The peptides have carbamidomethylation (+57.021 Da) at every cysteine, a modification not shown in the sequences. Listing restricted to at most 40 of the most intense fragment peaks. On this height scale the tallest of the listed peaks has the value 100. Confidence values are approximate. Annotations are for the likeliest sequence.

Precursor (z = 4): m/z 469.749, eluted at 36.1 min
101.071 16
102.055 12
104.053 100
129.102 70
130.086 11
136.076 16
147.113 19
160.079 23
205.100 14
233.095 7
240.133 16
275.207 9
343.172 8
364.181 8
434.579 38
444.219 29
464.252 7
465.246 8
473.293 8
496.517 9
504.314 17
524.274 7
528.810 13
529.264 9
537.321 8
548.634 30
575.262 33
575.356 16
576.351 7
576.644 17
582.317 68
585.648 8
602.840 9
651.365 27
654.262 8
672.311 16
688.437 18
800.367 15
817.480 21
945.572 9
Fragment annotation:
147.113 y1
275.207 y2
504.314 y4
575.356 y5
688.437 y6
817.480 y7
945.572 y8
473.293 y8²⁺
537.321 y9²⁺
602.840 y10²⁺
651.365 y11²⁺
434.579 y11³⁺
548.634 y14³⁺
582.317 y15³⁺
233.095 b2
575.262 b5
672.311 b6
129.102 y1-H2O
130.086 y1-NH3
528.810 y9-NH3²⁺
205.100 a2
465.246 precursor-H2O⁴⁺
343.172 internal ARD
444.219 internal TARD
101.071 imm(Q)
102.055 imm(E)
104.053 imm(M)
Candidate: MTARDPMQKELATQKK 99%
Monoisotopic mass: 1874.9706 Da; Share of listed intensity explained: 81%; Cleavages seen: 12 of 15; Measured neutral mass: 1874.967 Da; Stretches of unproven order: A3-D5, T13-Q14

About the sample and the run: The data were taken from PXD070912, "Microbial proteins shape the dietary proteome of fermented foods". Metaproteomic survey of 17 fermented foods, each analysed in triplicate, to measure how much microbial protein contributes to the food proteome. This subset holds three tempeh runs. Recorded for this sample: material: tempeh; extract: SDS lysate, S-Trap tryptic peptides. Digestion was done with trypsin. Instrument and fragmentation method: Orbitrap Exploris 480, HCD.